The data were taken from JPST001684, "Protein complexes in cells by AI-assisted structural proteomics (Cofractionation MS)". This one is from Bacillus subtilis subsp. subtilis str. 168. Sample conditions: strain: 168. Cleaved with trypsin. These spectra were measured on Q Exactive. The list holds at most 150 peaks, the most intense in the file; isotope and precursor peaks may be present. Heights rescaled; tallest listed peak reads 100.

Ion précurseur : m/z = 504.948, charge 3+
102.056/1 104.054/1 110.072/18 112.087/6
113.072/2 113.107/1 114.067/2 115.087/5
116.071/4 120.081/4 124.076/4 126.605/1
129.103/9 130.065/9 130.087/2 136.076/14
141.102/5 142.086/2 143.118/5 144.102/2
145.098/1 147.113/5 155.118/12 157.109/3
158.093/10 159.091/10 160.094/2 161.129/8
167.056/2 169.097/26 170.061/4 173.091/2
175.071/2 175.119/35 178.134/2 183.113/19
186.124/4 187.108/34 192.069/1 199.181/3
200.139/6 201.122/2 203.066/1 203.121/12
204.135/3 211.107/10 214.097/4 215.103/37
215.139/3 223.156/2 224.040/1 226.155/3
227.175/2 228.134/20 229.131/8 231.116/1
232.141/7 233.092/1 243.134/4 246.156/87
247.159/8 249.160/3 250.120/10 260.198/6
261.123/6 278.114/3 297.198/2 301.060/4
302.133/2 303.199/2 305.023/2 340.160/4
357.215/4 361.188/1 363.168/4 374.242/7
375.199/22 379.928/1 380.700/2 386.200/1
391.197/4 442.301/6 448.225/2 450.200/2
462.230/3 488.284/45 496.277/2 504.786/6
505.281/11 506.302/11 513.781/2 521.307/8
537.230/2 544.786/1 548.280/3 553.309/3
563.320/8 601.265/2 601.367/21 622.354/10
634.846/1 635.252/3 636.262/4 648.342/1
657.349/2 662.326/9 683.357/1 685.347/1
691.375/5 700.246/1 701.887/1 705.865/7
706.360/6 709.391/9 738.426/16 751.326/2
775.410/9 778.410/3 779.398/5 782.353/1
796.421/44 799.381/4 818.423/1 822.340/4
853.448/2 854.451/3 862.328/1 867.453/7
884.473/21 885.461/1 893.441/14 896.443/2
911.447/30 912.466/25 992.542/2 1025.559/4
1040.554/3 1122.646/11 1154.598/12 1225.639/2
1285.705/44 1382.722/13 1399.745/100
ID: INYLRDHLIEAR 0.99
Elemental formula: C67H109N21O19; Theoretical neutral mass: 1511.8209 Da; Precursor neutral mass: 1511.822 Da; Order not shown by the fragments: L4-R5
Matched peaks: {"175.12": "y1", "246.16": "y2", "375.20": "y3", "488.28": "y4", "601.37": "y5", "738.43": "y6", "853.45": "y7", "1122.65": "y9", "1285.71": "y10", "1399.75": "y11", "228.13": "b2", "391.20": "b3", "775.41": "b6", "912.47": "b7", "1025.56": "b8", "157.11": "y1-H2O", "158.09": "y1-NH3", "229.13": "y2-NH3", "496.28": "y8-H2O 2+", "553.31": "y9-NH3 2+", "634.85": "y10-NH3 2+", "1382.72": "y11-NH3", "691.38": "y11-H2O 2+", "211.11": "b2-NH3", "448.23": "b7-NH3 2+", "200.14": "a2", "884.47": "a7", "199.18": "internal LI-CO", "215.14": "internal IE-CO", "227.18": "internal LI", "243.13": "internal IE", "250.12": "internal NY-CO", "278.11": "internal NY", "548.28": "internal YLRD", "102.06": "E immonium", "110.07": "H immonium", "112.09": "R-NH3 immonium", "136.08": "Y immonium", "247.16": "y2 13C"}